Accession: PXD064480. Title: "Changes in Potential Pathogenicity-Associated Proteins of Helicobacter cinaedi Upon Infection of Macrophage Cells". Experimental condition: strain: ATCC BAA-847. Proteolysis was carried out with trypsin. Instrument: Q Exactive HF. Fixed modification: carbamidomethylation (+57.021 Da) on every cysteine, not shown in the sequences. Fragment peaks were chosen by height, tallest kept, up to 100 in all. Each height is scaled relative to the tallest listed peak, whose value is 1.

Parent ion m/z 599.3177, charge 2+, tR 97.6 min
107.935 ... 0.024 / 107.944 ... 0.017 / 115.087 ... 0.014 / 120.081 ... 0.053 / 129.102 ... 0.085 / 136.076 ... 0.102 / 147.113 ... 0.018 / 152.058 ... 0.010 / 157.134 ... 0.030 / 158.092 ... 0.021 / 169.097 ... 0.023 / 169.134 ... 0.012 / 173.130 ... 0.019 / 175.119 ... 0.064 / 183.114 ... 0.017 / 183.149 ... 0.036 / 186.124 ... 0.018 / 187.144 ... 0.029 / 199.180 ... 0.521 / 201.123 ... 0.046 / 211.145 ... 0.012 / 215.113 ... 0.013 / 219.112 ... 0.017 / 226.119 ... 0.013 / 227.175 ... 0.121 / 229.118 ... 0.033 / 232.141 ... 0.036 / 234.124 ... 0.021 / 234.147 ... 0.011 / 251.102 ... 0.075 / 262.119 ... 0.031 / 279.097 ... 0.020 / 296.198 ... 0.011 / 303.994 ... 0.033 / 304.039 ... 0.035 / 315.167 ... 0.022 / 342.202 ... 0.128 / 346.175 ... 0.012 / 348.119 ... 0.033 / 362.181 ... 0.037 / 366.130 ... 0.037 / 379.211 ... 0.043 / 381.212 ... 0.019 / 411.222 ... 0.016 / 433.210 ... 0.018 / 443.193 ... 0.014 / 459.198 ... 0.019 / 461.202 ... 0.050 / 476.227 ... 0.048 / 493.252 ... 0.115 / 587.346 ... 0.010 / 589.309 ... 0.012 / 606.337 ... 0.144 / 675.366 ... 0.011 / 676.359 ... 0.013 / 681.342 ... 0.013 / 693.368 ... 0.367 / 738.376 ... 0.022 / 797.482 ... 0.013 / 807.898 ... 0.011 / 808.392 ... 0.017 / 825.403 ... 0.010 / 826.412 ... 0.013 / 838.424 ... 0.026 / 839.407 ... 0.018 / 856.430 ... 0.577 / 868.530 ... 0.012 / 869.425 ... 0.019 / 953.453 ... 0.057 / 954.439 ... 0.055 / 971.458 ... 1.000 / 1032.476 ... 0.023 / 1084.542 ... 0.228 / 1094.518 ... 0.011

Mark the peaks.
y8+ at 971.458, y7+ at 856.430, a2+ at 199.180, y6+ at 693.368, y9+ at 1084.542, y5+ at 606.337, b3+ at 342.202, b2+ at 227.175, y4+ at 493.252, Y immonium at 136.076, internal-YS at 251.102, y1+ at 175.119, y8-H2O+ at 953.453, y8-NH3+ at 954.439, F immonium at 120.081, y4-NH3+ at 476.227, internal-SI at 201.123, y3+ at 379.211, y3-NH3+ at 362.181, internal-DYS at 366.130, y2+ at 232.141, internal-DYS-H2O at 348.119, internal-LD at 229.118, internal-NF at 262.119, y7-H2O+ at 838.424, internal-SIN at 315.167, internal-NF-CO at 234.124, y1-NH3+ at 158.092, internal-DY at 279.097, internal-SI-CO at 173.130, y7-NH3+ at 839.407, internal-SI-H2O at 183.114, y2-NH3+ at 215.113, y5-NH3+ at 589.309

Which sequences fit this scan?
ILDYSINFGR
Confidence in the match: 99%

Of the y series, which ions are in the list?
y1, y2, y3, y4, y5, y6, y7, y8 and y9.

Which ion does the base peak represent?
The ion y8+ gives the peak at m/z 971.458; it corresponds to the last 8 residues (DYSINFGR), charge 1+.

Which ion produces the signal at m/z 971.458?
m/z 971.458 is due to y8+, that is, the last 8 residues (DYSINFGR), charge 1+.

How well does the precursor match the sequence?
Against the calculated m/z of 599.3168, the error is +1.6 ppm.